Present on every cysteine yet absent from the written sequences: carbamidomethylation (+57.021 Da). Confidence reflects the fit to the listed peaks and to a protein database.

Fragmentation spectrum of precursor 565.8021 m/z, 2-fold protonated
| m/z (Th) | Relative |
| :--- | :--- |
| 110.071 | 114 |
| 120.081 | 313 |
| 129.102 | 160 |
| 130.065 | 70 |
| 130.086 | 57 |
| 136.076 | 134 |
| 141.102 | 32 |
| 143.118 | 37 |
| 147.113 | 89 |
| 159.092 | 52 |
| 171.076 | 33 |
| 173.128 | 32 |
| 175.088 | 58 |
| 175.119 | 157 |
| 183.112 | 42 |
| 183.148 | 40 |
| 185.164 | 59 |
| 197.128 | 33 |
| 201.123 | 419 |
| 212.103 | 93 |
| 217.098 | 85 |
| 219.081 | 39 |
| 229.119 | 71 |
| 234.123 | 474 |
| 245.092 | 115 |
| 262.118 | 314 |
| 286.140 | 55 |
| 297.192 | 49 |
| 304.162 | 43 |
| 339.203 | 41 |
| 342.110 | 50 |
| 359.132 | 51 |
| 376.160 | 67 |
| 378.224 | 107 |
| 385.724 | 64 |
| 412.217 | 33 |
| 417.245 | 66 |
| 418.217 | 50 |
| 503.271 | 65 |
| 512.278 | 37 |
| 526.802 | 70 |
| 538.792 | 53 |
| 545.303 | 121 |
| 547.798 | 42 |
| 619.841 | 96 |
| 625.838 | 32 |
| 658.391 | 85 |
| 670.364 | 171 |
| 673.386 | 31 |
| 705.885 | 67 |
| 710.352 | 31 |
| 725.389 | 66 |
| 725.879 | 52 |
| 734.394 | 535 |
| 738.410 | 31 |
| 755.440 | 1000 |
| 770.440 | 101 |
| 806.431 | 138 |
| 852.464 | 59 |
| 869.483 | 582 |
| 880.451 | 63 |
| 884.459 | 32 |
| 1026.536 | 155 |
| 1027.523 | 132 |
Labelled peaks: 175.119 is y1+ | 304.162 is y2+ | 417.245 is y3+ | 545.303 is y4+ | 658.391 is y5+ | 755.440 is y6+ | 378.224 is y6++ | 869.483 is y7+ | 262.118 is b2+ | 376.160 is b3+ | 738.410 is y6-NH3+ | 852.464 is y7-NH3+ | 245.092 is b2-NH3+ | 359.132 is b3-NH3+ | 234.123 is a2+ | 212.103 is internal NP | 339.203 is internal PLQ | 120.081 is Imm-F
First choice: NFNPLQIER
Certainty: very strong, 99%
Molecular formula: C50H79N15O15; Calculated mass: 1129.5880 Da; Explained intensity: 49%

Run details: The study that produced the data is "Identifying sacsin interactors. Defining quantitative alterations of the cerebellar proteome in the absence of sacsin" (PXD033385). The study covers Homo sapiens and Mus musculus. Experimental condition: strain: C57BL/6; material: cerebellum; genotype: Sacs knockout; extract: whole tissue lysate (8 M urea); method: Orbitrap Exploris 480. Digestion of the proteins employed trypsin. Peptide fragmentation: HCD.